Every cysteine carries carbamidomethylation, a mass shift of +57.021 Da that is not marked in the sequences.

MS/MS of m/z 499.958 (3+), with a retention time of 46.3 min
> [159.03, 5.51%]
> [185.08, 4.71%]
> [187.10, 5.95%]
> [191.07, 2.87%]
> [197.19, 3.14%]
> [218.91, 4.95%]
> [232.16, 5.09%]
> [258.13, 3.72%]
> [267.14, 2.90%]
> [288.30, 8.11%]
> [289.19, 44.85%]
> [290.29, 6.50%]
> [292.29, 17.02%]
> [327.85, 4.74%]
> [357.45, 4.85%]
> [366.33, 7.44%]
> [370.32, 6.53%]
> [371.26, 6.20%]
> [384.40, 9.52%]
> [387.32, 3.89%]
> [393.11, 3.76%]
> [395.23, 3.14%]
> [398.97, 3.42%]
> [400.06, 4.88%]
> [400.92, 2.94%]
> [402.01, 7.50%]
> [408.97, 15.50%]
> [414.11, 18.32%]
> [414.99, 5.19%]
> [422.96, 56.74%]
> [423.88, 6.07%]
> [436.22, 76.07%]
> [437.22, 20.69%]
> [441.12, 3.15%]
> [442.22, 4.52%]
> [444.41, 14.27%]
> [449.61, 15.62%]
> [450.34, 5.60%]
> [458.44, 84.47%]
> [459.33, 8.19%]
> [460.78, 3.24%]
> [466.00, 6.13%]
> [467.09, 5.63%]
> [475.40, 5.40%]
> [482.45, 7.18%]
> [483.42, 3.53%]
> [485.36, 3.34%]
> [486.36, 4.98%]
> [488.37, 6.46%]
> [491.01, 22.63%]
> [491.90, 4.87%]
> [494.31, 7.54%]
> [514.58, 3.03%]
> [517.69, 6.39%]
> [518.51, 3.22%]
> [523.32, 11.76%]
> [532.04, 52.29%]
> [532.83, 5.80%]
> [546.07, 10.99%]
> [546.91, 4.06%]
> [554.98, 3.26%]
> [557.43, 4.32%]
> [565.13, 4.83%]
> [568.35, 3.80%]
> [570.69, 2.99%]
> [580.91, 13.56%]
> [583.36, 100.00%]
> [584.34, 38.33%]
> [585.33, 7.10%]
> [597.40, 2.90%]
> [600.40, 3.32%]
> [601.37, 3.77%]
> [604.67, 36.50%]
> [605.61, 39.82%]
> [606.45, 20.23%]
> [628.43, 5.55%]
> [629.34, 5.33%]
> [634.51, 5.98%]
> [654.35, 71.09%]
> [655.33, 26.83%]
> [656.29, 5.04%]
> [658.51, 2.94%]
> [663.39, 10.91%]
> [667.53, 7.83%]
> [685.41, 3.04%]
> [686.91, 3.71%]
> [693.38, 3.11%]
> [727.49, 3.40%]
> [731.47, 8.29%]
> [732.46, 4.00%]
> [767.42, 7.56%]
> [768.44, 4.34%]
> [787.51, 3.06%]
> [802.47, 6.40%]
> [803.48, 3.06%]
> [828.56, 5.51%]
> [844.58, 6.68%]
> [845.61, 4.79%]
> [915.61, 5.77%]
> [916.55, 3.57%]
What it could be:
1. KKLPTYLAFFGGR (very high, 99%)
Formula: C73H112N18O16
Organism: Cutibacterium granulosum
Marked peaks: 232.16 y2+, 289.19 y3+, 436.22 y4+, 583.36 y5+, 292.29 y5++, 654.35 y6+, 767.42 y7+, 384.40 y7++, 685.41 y12++, 370.32 b3+, 568.35 b5+, 731.47 b6+, 844.58 b7+, 422.96 b7++, 915.61 b8+, 458.44 b8++, 532.04 b9++, 605.61 b10++, 437.22 y4+ 13C, 584.34 y5+ 13C, 655.33 y6+ 13C, 732.46 b6+ 13C, 768.44 y7+ 13C, 916.55 b8+ 13C

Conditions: The biological source of the sample is Cutibacterium granulosum DSM 20700. The digest was prepared with trypsin. Instrument and fragmentation method: Orbitrap Fusion Lumos, CID. Fragments were measured at unit resolution, so match them within 0.5 m/z.